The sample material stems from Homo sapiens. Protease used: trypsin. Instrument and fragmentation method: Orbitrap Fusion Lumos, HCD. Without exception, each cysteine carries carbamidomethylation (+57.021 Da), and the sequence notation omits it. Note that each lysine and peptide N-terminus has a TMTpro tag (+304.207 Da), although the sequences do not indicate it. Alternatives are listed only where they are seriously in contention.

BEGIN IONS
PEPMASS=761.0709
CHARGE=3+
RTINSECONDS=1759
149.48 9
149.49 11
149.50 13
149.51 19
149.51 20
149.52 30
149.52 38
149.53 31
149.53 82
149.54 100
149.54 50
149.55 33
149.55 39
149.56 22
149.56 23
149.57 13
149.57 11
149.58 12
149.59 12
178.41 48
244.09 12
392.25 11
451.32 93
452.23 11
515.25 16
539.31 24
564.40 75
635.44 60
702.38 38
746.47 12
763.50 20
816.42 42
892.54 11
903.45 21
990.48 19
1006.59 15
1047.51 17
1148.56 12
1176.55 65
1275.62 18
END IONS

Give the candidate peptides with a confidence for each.
1) SFYNSSGEVNEQALK (firm, 99%)

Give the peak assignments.
244.09 (NE internal), 392.25 (b1), 451.32 (y1), 539.31 (b2), 564.40 (y2), 635.44 (y3), 702.38 (b3), 746.47 (y4-NH3), 763.50 (y4), 816.42 (b4), 892.54 (y5), 903.45 (b5), 990.48 (b6), 1006.59 (y6), 1047.51 (b7), 1148.56 (a8), 1176.55 (b8), 1275.62 (b9)

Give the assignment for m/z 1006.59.
The ion y6 accounts for m/z 1006.59: the last 6 residues (NEQALK), charge 1+.

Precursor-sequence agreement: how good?
The theoretical m/z is 761.0701, which gives an error of +1.1 ppm.

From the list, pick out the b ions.
b1, b2, b3, b4, b5, b6, b7, b8 and b9.